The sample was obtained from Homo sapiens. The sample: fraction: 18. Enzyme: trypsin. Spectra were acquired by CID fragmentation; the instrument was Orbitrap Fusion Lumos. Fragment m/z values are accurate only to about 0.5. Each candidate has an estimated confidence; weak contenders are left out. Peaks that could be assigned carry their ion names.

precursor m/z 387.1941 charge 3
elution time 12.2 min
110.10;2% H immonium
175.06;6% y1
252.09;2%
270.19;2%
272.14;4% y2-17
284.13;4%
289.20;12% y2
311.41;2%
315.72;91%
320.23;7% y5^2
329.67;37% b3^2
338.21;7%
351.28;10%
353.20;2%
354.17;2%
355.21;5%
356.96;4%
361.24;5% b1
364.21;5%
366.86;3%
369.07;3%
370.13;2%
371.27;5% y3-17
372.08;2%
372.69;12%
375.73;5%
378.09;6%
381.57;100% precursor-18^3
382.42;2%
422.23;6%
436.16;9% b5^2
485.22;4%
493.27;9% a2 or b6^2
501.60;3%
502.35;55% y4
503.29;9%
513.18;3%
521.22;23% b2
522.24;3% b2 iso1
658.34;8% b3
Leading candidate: [TMT6plex]-MC[Carbamidomethyl]HNVNR
Confidence: secure
PTMs: a TMT 6/10/11-plex tag on the N-terminus and carbamidomethylation on C2
Calculated mass: 1158.5589 Da
Mass error: +1.3 ppm